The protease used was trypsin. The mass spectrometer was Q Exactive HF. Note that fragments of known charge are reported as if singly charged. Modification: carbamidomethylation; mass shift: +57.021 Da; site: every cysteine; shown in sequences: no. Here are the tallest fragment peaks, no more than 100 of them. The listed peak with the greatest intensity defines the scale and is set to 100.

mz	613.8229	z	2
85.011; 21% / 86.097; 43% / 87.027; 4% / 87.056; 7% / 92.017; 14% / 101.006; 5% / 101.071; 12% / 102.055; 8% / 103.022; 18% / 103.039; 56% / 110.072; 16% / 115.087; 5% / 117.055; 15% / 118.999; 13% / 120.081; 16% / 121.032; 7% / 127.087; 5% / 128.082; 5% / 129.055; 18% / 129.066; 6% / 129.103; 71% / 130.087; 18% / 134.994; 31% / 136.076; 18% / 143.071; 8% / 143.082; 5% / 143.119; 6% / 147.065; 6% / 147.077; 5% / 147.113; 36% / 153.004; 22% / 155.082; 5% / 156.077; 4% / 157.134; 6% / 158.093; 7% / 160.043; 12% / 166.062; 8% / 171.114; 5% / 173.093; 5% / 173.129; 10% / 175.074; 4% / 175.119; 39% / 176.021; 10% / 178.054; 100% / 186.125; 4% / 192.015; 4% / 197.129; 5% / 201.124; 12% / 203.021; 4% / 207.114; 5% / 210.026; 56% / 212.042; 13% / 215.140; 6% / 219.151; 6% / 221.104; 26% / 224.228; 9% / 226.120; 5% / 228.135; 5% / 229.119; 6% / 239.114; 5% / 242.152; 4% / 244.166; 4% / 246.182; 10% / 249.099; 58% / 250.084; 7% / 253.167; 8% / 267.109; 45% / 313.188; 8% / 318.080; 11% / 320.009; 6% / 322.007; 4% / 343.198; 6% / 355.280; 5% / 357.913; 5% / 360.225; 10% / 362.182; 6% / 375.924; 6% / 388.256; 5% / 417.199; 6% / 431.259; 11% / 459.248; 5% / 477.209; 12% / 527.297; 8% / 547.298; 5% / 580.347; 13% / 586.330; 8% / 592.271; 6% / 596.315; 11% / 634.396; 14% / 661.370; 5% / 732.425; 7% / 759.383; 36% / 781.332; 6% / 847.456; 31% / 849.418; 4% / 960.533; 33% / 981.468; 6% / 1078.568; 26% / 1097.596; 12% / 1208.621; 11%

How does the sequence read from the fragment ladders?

The precursor is at m/z 613.8229, its charge is 2+, and its neutral mass is 1225.631 Da.

The y ions, taken from the C-terminus, build up from water plus a proton (19.018):
y1 147.113: +128.095 = K
y2 246.182: +99.069 = V
y3 360.225: +114.043 = N
y4 431.259: +71.034 = A
y? 732.425: +301.166 = an unread stretch
y? 847.456: +115.031 = D
y? 960.533: +113.077 = L/I
y? 1097.596: +137.063 = H
Delta (MH+ - last y): 129.04 = E

b ions: N-terminus first, starting mass one proton (1.007):
b2 267.109: +266.102 = a gap that may be E + H (this step gives no order)
b? 981.468: +714.359 = an unread stretch
Final b -> MH+ less water: 227.16 = a gap that may be K + V (this step gives no order)

Putting the steps together: EHLD<gap 301.166>ANVK. This is not a full sequence. Mass does not tell L from I, so L stands for either.

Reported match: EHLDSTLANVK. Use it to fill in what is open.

STL weighs 301.164, for the gap of 301.166.
The whole peptide comes to 1225.630 Da, against 1225.631 measured.

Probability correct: 0.99
Marked peaks: 129.103 = y1-H2O, 249.099 = b2-H2O, 267.109 = b2, 86.097 = imm L/I, 147.113 = y1, 960.533 = y9, 847.456 = y8, 130.087 = y1-NH3, 110.072 = imm H, 1097.596 = y10, 477.209 = b4-H2O, 431.259 = y4, 360.225 = y3, 246.182 = y2, 102.055 = a1, 732.425 = y7, 87.056 = imm N, 417.199 = int. LDST, 362.182 = b3-H2O, 981.468 = b9, 343.198 = y3-NH3, 239.114 = a2, 849.418 = b8-H2O